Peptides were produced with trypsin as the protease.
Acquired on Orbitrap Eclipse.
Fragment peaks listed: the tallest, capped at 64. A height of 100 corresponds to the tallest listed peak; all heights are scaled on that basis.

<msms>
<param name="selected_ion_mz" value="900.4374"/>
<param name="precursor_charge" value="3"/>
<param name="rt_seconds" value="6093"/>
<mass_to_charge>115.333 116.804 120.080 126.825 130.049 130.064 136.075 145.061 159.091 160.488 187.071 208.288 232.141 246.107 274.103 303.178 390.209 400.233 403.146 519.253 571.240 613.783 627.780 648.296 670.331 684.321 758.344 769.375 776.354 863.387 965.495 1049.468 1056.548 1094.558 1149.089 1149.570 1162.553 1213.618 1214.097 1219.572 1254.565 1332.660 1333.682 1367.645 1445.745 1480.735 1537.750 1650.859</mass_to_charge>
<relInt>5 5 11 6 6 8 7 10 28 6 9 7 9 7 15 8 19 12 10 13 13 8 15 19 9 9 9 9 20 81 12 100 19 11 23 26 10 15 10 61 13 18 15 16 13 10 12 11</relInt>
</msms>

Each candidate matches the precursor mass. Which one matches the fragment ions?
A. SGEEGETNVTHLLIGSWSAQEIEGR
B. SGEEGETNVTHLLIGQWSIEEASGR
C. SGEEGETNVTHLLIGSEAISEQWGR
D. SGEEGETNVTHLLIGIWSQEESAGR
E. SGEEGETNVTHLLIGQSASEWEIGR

The answer is D.

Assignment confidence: 0.99
Ions assigned:
b2 145.061
imm W 159.091
int(GE) 187.071
y2 232.141
a3 246.107
b3 274.103
y3 303.178
y4 390.209
b4 403.146
y5 519.253
b11++ 571.240
b12++ 627.780
y6 648.296
b13++ 684.321
y7-H2O 758.344
b15++ 769.375
y7 776.354
y8 863.387
y9 1049.468
y21++ 1149.089
y10 1162.553
y22++ 1213.618
y11 1219.572
b12 1254.565
y12 1332.660
b13 1367.645
y13 1445.745
b14 1480.735
b15 1537.750
b16 1650.859